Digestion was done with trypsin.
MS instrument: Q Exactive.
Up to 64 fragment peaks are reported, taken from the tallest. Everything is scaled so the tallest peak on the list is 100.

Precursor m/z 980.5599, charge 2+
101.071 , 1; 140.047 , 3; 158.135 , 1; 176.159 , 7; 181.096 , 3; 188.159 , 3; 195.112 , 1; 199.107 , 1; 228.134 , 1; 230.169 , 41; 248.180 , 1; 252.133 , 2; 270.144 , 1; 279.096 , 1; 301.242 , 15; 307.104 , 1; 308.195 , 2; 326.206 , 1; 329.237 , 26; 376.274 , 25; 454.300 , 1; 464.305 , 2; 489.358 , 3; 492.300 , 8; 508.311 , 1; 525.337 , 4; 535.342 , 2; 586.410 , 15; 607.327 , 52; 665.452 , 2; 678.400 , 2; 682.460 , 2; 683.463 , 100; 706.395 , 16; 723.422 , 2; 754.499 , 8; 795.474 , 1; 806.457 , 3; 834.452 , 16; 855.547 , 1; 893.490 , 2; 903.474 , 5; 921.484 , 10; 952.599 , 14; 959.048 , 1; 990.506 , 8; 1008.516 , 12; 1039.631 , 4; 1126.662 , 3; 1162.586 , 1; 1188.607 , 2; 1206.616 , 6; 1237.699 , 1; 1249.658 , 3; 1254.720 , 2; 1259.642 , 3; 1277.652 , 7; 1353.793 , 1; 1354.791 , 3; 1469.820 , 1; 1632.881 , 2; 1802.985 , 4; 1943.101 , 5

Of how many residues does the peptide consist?
The peptide is 14 residues long.

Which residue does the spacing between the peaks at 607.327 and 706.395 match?
That is a gap of 99.068, so it matches valine (V) (residue mass 99.068).

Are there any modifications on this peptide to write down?
Affirmative: a TMT 6/10/11-plex tag on the N-terminus and a TMT 6/10/11-plex tag on K14.

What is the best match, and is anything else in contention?
1. [TMT6plex]-VYDVQSSPTAPPLK[TMT6plex] (very strong)

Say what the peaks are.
{"101.071": "Imm-Q", "181.096": "PT-H2O internal", "195.112": "PP internal", "199.107": "PT internal", "228.134": "VQ internal", "230.169": "tag ion", "252.133": "PTA-H2O internal", "270.144": "PTA internal", "279.096": "YD internal", "301.242": "a1", "308.195": "PPL internal", "329.237": "b1", "376.274": "y1", "464.305": "a2", "489.358": "y2", "492.300": "b2", "586.410": "y3", "607.327": "b3", "665.452": "y4-H2O", "678.400": "a4", "683.463": "y4", "706.395": "b4", "754.499": "y5", "806.457": "a5", "834.452": "b5", "855.547": "y6", "893.490": "a6", "903.474": "b6-H2O", "921.484": "b6", "952.599": "y7", "990.506": "b7-H2O", "1008.516": "b7", "1039.631": "y8", "1126.662": "y9", "1188.607": "b9-H2O", "1206.616": "b9", "1237.699": "y10-NH3", "1249.658": "a10", "1254.720": "y10", "1259.642": "b10-H2O", "1277.652": "b10", "1353.793": "y11"}